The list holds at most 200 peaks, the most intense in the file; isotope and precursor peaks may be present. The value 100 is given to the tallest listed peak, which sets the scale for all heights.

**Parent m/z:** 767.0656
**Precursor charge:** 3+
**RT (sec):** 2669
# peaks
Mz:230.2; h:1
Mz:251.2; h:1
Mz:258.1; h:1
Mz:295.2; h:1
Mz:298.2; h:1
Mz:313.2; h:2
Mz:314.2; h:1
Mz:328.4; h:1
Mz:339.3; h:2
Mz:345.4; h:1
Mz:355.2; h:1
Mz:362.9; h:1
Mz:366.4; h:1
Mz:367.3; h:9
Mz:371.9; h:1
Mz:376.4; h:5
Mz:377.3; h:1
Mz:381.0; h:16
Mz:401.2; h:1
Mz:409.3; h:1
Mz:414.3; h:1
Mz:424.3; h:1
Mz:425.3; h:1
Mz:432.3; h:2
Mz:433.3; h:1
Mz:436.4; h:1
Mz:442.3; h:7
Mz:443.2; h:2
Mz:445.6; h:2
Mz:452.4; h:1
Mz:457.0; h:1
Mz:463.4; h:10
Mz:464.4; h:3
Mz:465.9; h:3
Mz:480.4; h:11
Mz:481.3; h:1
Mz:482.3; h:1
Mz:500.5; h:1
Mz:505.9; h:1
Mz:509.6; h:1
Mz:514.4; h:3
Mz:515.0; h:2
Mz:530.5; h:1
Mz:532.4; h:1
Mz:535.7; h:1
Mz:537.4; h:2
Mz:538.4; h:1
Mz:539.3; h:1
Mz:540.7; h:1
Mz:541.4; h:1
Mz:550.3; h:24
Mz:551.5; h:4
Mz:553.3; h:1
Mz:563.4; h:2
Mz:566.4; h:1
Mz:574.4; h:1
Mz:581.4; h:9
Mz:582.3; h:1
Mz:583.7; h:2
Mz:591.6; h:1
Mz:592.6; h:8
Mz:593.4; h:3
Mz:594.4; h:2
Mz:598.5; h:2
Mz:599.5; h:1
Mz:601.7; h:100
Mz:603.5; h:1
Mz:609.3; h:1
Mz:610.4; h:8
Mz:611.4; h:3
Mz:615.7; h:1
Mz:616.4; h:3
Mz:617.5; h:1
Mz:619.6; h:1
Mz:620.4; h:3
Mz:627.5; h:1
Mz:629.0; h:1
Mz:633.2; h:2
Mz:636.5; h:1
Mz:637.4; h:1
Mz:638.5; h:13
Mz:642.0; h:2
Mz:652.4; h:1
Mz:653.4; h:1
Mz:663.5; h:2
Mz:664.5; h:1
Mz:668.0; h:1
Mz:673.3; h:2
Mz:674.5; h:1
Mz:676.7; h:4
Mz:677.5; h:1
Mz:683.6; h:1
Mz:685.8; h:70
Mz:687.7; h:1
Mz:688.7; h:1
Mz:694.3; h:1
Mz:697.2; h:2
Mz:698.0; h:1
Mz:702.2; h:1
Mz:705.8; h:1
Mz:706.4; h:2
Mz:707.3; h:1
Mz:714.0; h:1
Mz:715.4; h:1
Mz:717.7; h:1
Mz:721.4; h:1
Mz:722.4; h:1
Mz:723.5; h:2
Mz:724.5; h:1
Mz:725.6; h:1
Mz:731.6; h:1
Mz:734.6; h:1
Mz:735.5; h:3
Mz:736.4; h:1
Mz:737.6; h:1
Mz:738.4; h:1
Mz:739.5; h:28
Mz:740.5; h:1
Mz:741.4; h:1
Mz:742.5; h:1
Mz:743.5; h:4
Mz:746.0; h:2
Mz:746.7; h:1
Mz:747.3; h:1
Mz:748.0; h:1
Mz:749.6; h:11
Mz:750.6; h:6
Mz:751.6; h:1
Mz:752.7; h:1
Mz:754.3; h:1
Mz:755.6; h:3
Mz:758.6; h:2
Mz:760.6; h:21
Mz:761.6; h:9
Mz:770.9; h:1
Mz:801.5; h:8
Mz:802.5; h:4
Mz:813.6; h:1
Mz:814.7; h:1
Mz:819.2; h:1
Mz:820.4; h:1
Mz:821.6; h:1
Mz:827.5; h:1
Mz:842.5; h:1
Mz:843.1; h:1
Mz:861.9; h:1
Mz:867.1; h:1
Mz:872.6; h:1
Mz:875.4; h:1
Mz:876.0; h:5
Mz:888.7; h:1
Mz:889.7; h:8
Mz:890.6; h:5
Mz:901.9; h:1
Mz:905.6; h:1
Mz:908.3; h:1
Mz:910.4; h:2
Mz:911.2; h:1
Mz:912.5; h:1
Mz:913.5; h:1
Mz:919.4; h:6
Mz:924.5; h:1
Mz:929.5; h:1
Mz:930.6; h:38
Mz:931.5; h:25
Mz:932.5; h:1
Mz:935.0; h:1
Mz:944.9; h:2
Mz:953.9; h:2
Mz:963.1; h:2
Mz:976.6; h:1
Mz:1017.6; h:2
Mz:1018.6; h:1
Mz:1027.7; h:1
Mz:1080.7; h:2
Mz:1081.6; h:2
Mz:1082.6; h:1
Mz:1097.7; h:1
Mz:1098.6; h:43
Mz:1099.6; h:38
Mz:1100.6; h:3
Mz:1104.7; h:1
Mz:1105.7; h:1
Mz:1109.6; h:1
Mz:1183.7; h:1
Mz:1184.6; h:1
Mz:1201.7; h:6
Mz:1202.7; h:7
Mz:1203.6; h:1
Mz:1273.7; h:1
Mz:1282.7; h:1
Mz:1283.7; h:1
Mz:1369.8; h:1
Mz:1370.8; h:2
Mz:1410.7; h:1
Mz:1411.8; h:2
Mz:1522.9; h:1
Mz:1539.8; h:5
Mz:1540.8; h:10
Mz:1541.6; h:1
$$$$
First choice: (tmt)-DSPSGQEPAPSQEPLSSK(tmt) - 99%
Mods: a TMT 6/10/11-plex tag on the N-terminus and a TMT 6/10/11-plex tag on K18
Elemental formula: C92[13C]8H161N23[15N]2O36
Theoretical neutral mass: 2298.1745 Da
Precursor error: +0.2 ppm
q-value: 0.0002
Taxon: Homo sapiens
What each peak is: 376.4 [y(1)]; 463.4 [y(2)]; 760.6 [y(5)]; 381.0 [y(5)^2]; 889.7 [y(6)]; 1201.7 [y(9)]; 601.7 [y(9)^2]; 685.8 [y(11)^2]; 616.4 [b(4)]; 673.3 [b(5)]; 801.5 [b(6)]; 930.6 [b(7)]; 1098.6 [b(9)]; 1539.8 [b(13)]; 743.5 [y(5)-NH3]; 377.3 [y(1) M+1]; 464.4 [y(2) M+1]; 617.5 [b(4) M+1]; 674.5 [b(5) M+1]; 761.6 [y(5) M+1]; 802.5 [b(6) M+1]; 890.6 [y(6) M+1]; 931.5 [b(7) M+1]

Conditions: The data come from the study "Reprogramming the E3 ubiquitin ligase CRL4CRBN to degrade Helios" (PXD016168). Origin (species): Homo sapiens. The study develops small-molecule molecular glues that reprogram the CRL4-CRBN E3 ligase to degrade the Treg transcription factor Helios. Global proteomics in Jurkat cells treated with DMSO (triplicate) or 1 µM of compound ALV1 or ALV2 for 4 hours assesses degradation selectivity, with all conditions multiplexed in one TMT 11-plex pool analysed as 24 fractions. Recorded for this sample: run type: fraction series; strain: Jurkat; material: cells; health: T-cell acute lymphoblastic leukemia cell line; time: 4 hours; tmt channels: vehicle (DMSO) x3, ALV1 1 µM, ALV2 1 µM; fraction: 16. Proteolytic enzyme: trypsin. Tandem mass spectra were obtained on Orbitrap Fusion Lumos by means of CID fragmentation. Expect fragment mass errors of up to 0.5 m/z.